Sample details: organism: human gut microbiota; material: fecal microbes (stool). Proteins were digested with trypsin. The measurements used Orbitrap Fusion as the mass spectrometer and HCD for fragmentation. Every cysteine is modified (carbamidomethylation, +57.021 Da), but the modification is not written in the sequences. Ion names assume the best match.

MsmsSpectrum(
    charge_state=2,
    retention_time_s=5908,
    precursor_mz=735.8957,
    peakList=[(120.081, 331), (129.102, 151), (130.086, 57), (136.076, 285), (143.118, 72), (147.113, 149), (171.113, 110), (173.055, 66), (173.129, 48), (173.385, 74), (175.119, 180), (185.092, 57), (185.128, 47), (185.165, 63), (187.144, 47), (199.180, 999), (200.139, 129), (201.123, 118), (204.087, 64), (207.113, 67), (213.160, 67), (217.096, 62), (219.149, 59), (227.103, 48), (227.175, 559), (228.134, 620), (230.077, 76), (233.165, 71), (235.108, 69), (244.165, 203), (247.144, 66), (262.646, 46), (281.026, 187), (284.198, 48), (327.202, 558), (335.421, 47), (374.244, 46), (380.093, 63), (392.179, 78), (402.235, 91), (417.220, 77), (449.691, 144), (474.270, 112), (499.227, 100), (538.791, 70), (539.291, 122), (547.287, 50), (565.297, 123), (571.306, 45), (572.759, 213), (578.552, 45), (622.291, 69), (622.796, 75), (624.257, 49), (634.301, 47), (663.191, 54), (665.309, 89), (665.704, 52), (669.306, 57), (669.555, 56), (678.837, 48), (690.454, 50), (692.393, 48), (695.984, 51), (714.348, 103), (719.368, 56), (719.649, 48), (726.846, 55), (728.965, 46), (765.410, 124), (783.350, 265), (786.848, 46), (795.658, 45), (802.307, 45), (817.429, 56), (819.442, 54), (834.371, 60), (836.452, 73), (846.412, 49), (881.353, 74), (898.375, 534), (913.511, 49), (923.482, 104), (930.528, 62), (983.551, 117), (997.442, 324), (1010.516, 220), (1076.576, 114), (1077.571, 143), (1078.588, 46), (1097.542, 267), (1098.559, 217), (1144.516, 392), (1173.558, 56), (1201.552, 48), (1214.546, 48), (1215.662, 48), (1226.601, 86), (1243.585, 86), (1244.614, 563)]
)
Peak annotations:
| m/z | ion |
|---|---|
| 147.113 | y1+ |
| 244.165 | y2+ |
| 402.235 | y4+ |
| 565.297 | y5+ |
| 765.410 | y7+ |
| 836.452 | y8+ |
| 923.482 | y9+ |
| 1010.516 | y10+ |
| 1097.542 | y11+ |
| 1244.614 | y12+ |
| 227.175 | b2+ |
| 374.244 | b3+ |
| 129.102 | y1-H2O+ |
| 130.086 | y1-NH3+ |
| 327.202 | y3-H2O+ |
| 547.287 | y5-H2O+ |
| 1226.601 | y12-H2O+ |
| 199.180 | a2+ |
| 120.081 | Imm-F |
| 136.076 | Imm-Y |
Best hit: IIFSSSATVYGTPK
How sure: high
Chemical formula: C68H107N15O21; Matched intensity: 40%; Cleavages seen: 10 of 13; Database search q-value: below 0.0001; Neutral mass: 1469.777 Da; Residues whose order the peaks leave open: T8-V9, G11-T12